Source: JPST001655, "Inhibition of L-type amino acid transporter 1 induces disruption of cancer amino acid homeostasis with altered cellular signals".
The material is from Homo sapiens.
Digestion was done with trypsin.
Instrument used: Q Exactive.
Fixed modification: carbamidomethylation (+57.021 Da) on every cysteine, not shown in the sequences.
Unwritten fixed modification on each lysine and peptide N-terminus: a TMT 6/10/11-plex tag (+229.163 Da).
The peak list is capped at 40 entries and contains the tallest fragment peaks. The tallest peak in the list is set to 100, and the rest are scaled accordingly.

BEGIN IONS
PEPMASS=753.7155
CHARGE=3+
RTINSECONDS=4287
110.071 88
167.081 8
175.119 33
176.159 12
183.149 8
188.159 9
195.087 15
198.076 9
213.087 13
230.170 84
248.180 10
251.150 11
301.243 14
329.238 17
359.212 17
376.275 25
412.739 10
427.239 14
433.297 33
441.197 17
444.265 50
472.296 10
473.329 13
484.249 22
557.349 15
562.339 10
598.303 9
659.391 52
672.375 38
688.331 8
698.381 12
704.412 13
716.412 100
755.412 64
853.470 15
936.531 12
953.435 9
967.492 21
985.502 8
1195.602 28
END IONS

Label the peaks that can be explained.
376.275 (y1 +K); 433.297 (y2 +G); 562.339 (y3 +E); 659.391 (y4 +P); 716.412 (y5 +G); 853.470 (y6 +H); 427.239 (y6++); 329.238 (b1 +V); 444.265 (b2 +D); 557.349 (b3 +I); 672.375 (b4 +D); 755.412 (b5-H3PO4); 967.492 (b7-H3PO4); 1195.602 (b9-H3PO4); 301.243 (a1); 195.087 (HG internal); 213.087 (PD internal); 251.150 (IH internal); 441.197 (PDID internal); 110.071 (imm H); 230.170 (cleaved tag)

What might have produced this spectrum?
- VDIDT[Phospho]PDIDIHGPEGK [99%]

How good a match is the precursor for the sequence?
Calculated m/z 753.7152 implies an error of +0.4 ppm.

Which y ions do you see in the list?
y1, y2, y3, y4, y5 and y6.

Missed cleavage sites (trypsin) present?
There are none.